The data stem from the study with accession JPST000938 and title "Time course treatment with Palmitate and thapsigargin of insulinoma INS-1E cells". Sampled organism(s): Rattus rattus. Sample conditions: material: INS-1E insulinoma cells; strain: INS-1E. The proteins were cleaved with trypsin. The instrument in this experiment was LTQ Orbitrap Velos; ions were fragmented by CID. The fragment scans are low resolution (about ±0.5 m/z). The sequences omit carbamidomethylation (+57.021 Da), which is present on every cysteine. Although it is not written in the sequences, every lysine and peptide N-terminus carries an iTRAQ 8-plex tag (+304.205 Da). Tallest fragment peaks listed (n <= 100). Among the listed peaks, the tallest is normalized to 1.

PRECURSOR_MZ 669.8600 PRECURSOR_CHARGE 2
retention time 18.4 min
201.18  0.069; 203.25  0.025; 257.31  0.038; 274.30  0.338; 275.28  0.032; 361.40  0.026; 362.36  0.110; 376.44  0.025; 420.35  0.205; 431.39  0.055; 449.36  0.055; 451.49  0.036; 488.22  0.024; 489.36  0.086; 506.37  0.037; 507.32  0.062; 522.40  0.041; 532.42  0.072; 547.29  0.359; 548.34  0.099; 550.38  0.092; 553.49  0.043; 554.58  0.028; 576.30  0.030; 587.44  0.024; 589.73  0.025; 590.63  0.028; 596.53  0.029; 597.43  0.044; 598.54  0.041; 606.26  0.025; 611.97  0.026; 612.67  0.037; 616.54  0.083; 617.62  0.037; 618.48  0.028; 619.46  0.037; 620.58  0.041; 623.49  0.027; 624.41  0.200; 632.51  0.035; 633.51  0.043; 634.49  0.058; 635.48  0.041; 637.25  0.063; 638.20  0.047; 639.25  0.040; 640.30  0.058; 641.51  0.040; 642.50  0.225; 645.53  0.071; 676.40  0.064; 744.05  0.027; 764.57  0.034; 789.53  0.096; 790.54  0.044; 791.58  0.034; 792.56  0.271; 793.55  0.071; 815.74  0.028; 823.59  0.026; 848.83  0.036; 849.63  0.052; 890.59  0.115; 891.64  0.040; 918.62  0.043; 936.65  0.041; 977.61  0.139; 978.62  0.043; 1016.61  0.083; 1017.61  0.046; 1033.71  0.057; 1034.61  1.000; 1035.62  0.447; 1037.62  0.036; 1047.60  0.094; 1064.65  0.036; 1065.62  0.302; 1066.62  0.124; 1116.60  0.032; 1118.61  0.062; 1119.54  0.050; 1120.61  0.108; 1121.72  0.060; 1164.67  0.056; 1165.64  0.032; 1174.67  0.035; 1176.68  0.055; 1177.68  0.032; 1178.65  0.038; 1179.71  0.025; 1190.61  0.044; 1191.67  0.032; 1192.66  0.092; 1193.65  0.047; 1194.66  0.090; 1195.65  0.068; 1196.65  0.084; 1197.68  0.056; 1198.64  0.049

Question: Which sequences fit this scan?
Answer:
  GSTLEGSEVR: 99%

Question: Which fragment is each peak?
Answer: 257.31: y2-NH3 | 274.30: y2 | 362.36: b1 | 431.39: b2-H2O | 449.36: b2 | 489.36: y9++ | 522.40: a3 | 532.42: b3-H2O | 547.29: y5 | 548.34: y5 isotope | 550.38: b3 | 645.53: b4-H2O | 676.40: y6 | 764.57: a5 | 789.53: y7 | 790.54: y7 isotope | 792.56: b5 | 793.55: b5 isotope | 849.63: b6 | 890.59: y8 | 891.64: y8 isotope | 918.62: b7-H2O | 936.65: b7 | 977.61: y9 | 978.62: y9 isotope | 1047.60: b8-H2O | 1065.62: b8 | 1066.62: b8 isotope | 1164.67: b9 | 1165.64: b9 isotope

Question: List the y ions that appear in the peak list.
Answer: y2, y5, y6, y7, y8 and y9.

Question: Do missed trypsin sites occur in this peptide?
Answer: No missed sites.

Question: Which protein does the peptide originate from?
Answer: Eukaryotic translation initiation factor 2D (Eif2d, Q5PPG7, Rattus norvegicus), residues 390 to 399; the same sequence is also encoded elsewhere (other genes: 1).

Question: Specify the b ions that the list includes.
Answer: b1, b2, b3, b5, b6, b7, b8 and b9.